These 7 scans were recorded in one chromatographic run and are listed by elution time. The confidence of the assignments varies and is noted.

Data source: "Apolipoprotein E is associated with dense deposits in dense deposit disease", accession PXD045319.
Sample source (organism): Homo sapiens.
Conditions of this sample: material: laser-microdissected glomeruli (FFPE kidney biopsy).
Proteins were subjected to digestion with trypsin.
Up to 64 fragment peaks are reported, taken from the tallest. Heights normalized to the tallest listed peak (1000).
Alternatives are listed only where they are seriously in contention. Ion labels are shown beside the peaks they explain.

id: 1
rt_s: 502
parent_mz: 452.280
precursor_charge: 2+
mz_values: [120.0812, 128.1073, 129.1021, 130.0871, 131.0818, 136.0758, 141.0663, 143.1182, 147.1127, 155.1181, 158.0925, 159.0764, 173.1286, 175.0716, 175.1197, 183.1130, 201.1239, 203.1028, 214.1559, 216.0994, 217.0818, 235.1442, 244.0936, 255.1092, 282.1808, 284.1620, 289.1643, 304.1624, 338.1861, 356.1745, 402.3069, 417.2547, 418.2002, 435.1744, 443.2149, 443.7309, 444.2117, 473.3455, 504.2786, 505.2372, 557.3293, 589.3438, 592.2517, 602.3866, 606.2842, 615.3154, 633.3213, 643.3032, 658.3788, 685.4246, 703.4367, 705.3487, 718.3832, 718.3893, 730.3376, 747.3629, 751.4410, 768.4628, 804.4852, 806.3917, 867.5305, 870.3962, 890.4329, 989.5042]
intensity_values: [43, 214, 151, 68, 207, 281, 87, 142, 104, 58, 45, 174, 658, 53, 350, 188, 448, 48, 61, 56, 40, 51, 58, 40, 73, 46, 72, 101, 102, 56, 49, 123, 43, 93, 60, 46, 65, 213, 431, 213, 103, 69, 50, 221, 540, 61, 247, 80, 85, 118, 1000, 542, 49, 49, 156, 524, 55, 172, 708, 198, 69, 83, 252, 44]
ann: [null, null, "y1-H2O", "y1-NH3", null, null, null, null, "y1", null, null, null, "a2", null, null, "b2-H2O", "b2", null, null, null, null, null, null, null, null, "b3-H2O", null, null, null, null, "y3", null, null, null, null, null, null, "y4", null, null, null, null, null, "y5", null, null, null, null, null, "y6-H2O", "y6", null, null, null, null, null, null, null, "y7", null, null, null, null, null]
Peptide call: VTTEAK[Methyl]LK
Certainty: probable, 90%

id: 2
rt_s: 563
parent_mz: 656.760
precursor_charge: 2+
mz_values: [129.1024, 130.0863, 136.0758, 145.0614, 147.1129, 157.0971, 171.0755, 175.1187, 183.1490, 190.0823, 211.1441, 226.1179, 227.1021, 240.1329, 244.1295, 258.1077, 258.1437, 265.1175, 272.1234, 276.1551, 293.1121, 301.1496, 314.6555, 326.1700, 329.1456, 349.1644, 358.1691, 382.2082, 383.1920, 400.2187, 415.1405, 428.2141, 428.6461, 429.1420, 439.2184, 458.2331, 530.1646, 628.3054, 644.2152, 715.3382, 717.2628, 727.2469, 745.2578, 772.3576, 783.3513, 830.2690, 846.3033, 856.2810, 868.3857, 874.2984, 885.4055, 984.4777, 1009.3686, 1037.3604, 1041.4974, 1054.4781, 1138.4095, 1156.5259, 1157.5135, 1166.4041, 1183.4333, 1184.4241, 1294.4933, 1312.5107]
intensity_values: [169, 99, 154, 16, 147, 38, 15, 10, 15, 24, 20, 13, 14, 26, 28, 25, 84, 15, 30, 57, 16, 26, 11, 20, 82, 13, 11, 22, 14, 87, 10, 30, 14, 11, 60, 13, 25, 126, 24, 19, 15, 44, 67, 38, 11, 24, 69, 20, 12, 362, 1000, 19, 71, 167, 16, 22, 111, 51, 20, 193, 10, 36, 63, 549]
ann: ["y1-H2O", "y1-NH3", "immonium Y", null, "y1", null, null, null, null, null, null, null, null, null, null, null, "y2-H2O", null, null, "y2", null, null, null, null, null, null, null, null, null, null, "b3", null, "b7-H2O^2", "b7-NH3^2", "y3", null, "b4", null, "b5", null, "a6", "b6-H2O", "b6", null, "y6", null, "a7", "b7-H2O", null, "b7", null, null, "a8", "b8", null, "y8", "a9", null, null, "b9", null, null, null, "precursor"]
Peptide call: C[Pyro-carbamidomethyl]DRDNTEYEK
Certainty: favoured, 75%

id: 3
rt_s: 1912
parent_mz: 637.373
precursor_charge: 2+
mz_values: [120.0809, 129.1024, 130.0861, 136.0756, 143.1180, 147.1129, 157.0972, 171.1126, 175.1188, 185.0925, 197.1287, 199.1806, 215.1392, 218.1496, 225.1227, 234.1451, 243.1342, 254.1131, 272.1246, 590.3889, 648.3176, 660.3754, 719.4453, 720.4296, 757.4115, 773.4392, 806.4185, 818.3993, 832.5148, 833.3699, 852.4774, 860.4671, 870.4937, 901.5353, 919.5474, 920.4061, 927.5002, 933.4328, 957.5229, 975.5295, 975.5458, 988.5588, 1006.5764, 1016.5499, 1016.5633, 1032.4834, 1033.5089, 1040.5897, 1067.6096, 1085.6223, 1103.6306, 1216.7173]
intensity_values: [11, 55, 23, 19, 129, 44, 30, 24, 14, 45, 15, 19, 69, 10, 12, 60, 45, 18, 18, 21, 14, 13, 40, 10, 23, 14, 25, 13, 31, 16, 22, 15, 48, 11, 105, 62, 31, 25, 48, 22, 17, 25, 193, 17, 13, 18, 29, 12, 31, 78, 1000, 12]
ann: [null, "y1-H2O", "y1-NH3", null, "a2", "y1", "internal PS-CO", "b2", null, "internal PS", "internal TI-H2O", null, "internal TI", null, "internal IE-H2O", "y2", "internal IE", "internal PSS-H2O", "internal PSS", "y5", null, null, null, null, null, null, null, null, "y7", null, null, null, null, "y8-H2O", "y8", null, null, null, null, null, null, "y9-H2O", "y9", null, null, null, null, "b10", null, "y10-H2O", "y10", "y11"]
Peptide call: GLPSSIEK[Methyl]TISK
Certainty: probable, 85%

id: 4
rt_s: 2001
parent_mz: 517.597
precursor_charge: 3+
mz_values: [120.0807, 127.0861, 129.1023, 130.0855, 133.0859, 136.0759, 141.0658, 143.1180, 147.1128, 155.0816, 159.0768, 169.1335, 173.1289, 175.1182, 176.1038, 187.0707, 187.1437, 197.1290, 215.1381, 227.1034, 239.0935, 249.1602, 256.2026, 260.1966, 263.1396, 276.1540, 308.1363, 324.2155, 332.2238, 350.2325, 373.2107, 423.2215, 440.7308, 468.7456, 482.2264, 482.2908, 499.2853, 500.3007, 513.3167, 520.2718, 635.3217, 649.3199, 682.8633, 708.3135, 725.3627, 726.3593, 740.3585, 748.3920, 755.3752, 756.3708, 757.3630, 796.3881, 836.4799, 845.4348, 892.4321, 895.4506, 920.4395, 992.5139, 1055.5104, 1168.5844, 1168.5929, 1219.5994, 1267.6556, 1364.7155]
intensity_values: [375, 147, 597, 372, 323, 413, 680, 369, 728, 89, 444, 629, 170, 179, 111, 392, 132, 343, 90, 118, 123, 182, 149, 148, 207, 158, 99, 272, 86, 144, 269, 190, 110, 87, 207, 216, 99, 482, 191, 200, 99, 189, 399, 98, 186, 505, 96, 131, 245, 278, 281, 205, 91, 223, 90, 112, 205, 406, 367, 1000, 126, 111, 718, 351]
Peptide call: unassigned

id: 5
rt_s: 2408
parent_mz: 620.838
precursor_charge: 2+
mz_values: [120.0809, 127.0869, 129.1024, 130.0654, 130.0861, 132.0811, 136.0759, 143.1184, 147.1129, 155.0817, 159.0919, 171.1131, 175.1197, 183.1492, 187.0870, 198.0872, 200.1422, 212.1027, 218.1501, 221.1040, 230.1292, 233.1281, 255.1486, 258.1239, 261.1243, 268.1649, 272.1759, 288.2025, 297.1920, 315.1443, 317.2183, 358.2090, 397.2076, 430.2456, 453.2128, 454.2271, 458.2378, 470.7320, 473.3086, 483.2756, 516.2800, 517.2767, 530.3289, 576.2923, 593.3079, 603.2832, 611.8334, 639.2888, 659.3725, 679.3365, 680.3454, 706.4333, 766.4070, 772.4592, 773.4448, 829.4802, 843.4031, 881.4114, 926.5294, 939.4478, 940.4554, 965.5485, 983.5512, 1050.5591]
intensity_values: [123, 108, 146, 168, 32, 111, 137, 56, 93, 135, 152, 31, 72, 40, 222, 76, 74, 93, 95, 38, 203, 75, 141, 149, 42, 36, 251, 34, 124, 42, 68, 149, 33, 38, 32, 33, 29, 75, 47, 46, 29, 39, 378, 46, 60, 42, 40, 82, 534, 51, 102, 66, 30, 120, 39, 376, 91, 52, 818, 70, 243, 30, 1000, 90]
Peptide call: no reliable match

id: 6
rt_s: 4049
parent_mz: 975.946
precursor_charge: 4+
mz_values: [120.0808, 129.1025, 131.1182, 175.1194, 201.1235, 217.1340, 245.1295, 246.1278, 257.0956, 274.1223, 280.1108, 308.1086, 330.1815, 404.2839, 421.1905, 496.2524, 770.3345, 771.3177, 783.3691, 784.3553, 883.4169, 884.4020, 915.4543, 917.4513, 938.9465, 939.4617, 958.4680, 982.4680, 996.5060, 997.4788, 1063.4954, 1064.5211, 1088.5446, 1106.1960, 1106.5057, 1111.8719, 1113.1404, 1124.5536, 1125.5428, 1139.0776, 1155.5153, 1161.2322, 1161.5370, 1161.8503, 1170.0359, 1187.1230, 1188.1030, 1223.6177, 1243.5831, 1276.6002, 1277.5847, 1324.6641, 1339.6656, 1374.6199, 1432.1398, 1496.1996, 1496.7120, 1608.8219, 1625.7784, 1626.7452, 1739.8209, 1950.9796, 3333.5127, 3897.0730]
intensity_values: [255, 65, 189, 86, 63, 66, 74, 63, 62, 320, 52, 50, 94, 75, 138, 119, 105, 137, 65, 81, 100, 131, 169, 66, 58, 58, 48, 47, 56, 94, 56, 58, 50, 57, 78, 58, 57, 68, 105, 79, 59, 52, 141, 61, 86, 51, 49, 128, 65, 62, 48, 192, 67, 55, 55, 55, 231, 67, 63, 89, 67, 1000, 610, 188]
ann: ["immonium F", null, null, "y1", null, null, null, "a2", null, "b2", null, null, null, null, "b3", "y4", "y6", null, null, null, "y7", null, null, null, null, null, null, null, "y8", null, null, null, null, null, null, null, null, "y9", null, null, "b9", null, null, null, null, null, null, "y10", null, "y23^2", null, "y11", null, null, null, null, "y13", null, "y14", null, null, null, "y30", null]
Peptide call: LC[Carbamidomethyl]FFPFVEN[Deamidated]GHSESSGQTHLEGDTVQIIC[Carbamidomethyl]NTGYR
Certainty: outside chance, 35%

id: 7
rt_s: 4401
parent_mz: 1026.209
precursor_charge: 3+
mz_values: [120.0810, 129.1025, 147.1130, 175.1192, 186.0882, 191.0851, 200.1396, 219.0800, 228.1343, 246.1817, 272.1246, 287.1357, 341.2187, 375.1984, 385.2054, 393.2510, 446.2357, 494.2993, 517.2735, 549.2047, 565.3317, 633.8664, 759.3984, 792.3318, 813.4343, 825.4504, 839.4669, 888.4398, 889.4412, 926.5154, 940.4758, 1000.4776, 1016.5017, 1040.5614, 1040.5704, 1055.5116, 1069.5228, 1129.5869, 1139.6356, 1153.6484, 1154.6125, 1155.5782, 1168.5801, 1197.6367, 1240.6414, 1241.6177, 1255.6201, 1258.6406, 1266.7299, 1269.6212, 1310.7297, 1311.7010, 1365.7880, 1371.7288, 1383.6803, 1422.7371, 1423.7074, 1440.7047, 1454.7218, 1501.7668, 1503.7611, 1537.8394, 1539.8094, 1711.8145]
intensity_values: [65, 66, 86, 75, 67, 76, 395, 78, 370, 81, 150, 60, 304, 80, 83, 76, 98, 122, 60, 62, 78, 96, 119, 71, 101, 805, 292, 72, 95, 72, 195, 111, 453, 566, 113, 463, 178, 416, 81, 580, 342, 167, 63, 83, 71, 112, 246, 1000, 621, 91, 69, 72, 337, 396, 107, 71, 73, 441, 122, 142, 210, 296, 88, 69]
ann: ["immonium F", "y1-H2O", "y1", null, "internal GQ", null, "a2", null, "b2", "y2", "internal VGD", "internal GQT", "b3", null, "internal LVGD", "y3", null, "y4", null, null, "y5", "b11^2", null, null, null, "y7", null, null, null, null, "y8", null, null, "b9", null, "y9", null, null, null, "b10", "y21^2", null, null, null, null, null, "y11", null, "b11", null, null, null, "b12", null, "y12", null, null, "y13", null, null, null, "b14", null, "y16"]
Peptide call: NIILEEGK[Methyl]EILVGDVGQTVDDPYATFVK
Certainty: favoured, 65%
Could also be: NIILEEGKE[Methyl]ILVGDVGQTVDDPYATFVK [outside chance, 15%]; NIILE[Methyl]EGKEILVGDVGQTVDDPYATFVK [outside chance, 5%]
Too few site-determining ions to place the modification firmly.